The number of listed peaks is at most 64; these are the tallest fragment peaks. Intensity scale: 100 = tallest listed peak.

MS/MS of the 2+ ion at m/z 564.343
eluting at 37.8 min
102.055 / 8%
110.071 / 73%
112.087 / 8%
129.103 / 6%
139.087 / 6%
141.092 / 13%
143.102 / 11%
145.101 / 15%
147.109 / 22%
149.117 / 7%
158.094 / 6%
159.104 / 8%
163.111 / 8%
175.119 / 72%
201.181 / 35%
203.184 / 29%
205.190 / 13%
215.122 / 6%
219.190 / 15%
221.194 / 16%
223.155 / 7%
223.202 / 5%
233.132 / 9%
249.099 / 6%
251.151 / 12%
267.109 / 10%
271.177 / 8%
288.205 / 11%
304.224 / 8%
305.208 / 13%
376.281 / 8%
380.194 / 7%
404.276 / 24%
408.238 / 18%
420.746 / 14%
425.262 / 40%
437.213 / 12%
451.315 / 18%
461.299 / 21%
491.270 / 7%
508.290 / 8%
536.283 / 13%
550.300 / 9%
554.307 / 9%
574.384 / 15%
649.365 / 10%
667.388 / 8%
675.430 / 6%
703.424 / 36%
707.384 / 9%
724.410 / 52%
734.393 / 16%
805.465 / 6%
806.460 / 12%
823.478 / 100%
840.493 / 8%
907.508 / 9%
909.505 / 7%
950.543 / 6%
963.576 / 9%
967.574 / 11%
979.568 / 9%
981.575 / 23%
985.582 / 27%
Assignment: (+304.21)-VGLEHLR (confidence 99%)
PTMs: an iTRAQ 8-plex tag on the N-terminus
Elemental formula: C43[13C]7H86N15[15N]O13
Calculated mass: 1126.6765 Da
Intensity explained: 49%
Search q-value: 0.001
Observed mass: 1126.671 Da
Order not fixed by the main ion series: none
Explained peaks:
y1+	175.119
y2+	288.205
y3+	425.262
y4+	554.307
y5+	667.388
y6+	724.410
b1+	404.276
b2+	461.299
b3+	574.384
b4+	703.424
b5+	840.493
b5++	420.746
y1-NH3+	158.094
y2-NH3+	271.177
y3-NH3+	408.238
y5-H2O+	649.365
y6-NH3+	707.384
a1+	376.281
a4+	675.430
int HL-CO	223.155
int EH-H2O	249.099
int HL	251.151
int EH	267.109
int LEH	380.194
int GLEH	437.213
immonium E	102.055
immonium H	110.071
immonium R-NH3	112.087

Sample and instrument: In terms of species, the sample is from Capra hircus. The protein sample was treated with trypsin for digestion. Acquired on Q Exactive HF.